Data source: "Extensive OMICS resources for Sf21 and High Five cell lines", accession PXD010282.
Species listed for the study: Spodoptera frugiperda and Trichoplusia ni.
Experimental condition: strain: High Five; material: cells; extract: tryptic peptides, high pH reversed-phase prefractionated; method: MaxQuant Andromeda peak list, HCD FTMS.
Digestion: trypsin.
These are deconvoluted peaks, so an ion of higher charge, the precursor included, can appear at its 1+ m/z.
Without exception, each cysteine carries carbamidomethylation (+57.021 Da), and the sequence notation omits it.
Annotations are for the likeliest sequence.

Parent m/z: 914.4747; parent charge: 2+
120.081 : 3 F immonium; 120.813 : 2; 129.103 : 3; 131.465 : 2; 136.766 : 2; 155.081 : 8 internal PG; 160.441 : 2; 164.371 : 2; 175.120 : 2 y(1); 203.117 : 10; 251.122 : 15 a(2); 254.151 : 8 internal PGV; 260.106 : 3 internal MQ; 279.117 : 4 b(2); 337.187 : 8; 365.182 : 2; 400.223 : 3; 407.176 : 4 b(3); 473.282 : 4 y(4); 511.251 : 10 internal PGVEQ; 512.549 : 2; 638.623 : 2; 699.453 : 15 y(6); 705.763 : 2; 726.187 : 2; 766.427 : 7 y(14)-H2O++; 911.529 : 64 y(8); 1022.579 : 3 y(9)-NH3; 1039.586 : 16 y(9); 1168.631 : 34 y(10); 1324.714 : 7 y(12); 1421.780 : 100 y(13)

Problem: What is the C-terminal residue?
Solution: Arginine, R.

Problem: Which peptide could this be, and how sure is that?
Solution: FMQPGVEQPDLIVQAR
How sure: 0.99

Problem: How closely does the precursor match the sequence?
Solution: The theoretical value, m/z 914.4747, yields a relative error of 0.0 ppm.

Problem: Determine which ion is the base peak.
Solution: m/z 1421.780 is y(13): the last 13 residues (PGVEQPDLIVQAR), charge 1+.

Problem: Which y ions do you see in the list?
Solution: y1, y4, y6, y8, y9, y10, y12 and y13.

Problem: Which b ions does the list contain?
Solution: b2 and b3.